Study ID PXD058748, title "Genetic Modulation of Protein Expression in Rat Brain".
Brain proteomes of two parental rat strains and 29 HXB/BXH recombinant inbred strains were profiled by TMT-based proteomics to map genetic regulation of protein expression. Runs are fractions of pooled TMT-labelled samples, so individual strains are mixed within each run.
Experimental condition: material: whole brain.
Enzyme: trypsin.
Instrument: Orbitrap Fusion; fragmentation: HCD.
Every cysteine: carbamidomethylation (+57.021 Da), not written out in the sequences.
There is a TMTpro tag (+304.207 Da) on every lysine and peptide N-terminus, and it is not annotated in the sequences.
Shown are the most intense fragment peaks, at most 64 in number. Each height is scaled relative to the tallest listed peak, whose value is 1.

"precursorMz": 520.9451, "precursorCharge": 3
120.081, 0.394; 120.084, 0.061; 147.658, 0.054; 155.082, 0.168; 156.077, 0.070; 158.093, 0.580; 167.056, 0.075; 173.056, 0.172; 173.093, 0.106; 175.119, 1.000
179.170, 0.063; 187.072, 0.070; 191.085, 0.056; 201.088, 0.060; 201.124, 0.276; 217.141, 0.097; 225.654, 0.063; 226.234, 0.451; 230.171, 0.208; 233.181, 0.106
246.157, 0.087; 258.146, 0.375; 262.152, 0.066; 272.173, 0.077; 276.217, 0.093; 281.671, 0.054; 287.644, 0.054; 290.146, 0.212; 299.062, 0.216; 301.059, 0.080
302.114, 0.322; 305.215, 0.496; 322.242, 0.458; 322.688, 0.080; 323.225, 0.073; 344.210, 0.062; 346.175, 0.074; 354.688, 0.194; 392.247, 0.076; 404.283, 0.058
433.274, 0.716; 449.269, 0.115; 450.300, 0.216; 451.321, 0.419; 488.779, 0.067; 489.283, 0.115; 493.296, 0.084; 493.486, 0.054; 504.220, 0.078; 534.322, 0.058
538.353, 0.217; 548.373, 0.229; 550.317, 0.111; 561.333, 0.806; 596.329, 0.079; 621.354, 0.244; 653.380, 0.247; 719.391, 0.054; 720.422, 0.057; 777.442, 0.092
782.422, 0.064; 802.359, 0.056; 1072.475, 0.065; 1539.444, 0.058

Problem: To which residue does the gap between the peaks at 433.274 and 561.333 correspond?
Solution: The separation is 128.059, consistent with glutamine (Q) at residue mass 128.059.

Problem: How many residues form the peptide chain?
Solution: 8 residues.

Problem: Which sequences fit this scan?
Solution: QQM[Oxidation]AEDSK
Confidence: 99%
Also possible: none

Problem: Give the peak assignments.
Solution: [(305.215, "cleaved tag"), (433.274, "b1"), (451.321, "y1"), (538.353, "y2"), (561.333, "b2"), (653.380, "y3"), (782.422, "y4")]

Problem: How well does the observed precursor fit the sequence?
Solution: A theoretical m/z of 520.9443 puts the error at +1.5 ppm.

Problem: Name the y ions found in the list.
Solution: y1, y2, y3 and y4.

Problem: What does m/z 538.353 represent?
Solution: The ion y2 gives the peak at m/z 538.353; it corresponds to the last 2 residues (SK), charge 1+.

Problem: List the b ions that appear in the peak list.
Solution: b1 and b2.